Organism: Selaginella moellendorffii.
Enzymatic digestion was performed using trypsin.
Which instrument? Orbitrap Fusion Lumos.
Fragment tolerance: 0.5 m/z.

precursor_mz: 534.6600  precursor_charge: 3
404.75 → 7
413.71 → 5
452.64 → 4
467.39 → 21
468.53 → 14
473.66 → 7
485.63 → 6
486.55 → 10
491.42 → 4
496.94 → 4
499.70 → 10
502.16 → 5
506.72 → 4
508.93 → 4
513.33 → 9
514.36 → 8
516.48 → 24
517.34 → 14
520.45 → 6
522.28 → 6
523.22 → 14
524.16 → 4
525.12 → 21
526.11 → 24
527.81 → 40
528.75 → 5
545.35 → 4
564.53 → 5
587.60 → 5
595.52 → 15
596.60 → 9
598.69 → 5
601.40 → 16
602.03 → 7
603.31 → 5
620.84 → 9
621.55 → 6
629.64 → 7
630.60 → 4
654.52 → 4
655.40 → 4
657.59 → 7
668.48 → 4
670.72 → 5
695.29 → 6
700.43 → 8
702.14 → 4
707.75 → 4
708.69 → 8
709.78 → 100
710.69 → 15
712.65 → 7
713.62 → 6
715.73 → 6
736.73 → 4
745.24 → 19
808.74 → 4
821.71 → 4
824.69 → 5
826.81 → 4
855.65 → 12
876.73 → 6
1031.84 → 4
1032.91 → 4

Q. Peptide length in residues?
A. The peptide has 15 residues.

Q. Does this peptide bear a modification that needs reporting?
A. None to report.

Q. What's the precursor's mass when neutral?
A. Mass (neutral) 1600.958 Da, computed as (m/z − 1.00728) × 3.

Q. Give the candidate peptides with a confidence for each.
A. IASEGLPLLLPHLTK (confident, 99%)

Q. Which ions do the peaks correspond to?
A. 516.48: y9++; 595.52: y5; 601.40: y11++; 668.48: b7; 700.43: y13-H2O++; 709.78: y13++; 745.24: y14++

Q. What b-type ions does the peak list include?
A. b7.

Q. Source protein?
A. SAM-dependent MTase RsmB/NOP-type domain-containing protein (SELMODRAFT_120643, D8SN08), residues 653 to 667; it is shared, with other genes numbering 1.

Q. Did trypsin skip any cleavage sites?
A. Count: 0.